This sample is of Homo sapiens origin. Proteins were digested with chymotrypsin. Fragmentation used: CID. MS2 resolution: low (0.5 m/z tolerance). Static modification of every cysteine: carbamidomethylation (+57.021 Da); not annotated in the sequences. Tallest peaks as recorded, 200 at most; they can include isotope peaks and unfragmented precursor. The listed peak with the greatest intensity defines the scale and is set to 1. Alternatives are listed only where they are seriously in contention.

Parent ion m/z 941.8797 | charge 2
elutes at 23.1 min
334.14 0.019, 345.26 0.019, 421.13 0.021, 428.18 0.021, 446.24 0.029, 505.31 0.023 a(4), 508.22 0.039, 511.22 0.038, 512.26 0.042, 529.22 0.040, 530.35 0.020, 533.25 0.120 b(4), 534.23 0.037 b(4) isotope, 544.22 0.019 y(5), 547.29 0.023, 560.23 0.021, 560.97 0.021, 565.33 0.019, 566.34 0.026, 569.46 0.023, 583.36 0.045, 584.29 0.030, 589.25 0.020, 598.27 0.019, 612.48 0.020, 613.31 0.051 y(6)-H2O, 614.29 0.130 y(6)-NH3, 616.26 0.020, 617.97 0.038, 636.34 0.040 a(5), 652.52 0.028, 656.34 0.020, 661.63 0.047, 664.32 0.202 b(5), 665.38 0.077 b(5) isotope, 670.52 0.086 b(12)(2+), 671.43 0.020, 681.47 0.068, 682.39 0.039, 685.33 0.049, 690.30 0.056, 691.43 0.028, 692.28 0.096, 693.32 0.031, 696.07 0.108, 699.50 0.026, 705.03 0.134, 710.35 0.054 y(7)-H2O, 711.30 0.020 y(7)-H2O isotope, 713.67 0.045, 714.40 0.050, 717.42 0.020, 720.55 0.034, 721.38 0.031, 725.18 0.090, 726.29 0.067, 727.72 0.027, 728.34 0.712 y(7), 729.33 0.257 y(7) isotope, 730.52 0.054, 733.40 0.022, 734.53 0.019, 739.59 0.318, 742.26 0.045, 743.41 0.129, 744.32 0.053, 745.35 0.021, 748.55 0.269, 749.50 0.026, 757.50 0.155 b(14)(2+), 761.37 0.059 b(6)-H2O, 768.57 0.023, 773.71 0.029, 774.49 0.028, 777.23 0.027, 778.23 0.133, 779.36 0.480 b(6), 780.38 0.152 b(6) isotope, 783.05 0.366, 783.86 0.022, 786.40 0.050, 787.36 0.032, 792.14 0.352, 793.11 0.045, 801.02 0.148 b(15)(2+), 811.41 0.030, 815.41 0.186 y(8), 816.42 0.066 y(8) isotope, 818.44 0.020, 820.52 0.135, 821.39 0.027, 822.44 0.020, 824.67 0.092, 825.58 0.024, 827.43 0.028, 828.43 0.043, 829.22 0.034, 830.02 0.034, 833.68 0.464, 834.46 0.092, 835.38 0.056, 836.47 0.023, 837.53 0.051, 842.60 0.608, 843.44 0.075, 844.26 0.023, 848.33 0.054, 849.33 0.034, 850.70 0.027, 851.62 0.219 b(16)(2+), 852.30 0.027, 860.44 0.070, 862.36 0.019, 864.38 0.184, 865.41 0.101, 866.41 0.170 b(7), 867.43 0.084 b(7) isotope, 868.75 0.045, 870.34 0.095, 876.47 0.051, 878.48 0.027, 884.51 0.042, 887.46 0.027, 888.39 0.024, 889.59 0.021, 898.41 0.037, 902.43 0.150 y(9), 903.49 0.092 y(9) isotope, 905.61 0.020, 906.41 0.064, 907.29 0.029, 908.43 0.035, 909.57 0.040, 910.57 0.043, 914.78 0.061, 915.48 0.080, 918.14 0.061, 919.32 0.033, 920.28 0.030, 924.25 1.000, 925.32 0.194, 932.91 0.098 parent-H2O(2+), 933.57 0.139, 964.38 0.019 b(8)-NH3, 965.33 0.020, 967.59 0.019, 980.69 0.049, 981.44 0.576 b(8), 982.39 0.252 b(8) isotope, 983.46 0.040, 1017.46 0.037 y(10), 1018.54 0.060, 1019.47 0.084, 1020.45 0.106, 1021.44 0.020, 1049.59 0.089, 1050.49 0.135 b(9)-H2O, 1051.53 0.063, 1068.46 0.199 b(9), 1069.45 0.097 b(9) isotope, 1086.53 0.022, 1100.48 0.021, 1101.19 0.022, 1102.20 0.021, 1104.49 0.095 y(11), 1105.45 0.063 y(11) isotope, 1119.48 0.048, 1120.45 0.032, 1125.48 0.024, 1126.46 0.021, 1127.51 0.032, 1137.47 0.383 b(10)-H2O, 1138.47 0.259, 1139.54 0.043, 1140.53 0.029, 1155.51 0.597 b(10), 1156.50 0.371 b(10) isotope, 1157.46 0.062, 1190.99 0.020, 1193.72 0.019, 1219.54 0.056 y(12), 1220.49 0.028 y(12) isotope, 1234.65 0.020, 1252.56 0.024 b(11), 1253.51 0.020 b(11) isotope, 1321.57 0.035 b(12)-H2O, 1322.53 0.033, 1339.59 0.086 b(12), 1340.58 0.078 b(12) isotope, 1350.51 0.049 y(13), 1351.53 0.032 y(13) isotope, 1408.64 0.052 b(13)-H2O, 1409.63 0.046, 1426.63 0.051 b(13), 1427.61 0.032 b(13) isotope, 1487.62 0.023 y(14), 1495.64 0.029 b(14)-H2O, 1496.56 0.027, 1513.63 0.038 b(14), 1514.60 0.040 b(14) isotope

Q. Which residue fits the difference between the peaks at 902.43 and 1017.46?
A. The spacing comes out at 115.03. That corresponds to aspartate (D), residue mass 115.03.

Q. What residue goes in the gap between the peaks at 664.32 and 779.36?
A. A difference of 115.04 is observed; it matches aspartate (D), residue mass 115.03.

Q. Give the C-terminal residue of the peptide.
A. Tyrosine [Y].

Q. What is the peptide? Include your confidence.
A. [Gln->pyro-Glu]-QRQHMDSDSSPSSSSTY (confidence 0.99)

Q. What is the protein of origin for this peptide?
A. Ribonuclease pancreatic (RNASE1, P07998), residues 37 to 53.

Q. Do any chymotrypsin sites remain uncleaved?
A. There are none.